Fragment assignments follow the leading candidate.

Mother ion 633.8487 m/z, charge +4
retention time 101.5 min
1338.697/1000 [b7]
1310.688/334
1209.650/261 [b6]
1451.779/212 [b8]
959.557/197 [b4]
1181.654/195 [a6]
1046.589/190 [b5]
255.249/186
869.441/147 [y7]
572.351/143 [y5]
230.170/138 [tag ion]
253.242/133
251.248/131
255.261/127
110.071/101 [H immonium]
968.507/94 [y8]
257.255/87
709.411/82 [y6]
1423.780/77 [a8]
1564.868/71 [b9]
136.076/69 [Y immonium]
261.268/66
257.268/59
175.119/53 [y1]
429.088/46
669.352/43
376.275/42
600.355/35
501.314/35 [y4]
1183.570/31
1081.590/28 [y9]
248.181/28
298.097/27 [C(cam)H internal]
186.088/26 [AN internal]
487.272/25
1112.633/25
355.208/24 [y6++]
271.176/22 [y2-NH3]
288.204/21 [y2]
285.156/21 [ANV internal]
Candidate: (tmt)-QK(tmt)EDSYEIIVC(cam)HANVIR
Confidence: very high, 99%
Modifications: a TMT 6/10/11-plex tag on the N-terminus, a TMT 6/10/11-plex tag on K2 and carbamidomethylation on C11 | Formula: C105[13C]8H184N28[15N]2O33S | Calculated monoisotopic mass: 2531.3572 Da | Explained intensity: 70% | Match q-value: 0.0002 | Precursor neutral mass: 2531.366 Da | Residues whose order the peaks leave open: Q1-D4, N14-V15

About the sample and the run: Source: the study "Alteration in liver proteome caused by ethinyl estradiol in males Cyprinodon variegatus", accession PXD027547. Sample: Cyprinodon variegatus. Conditions of this sample: run type: fraction series; material: liver; sex: male; TMT mix: 5 ethinyl estradiol 100 ng/L pools and 5 solvent control (DMSO) pools; time: 7 days exposure. Proteins were digested with trypsin. MS instrument: LTQ Orbitrap Elite.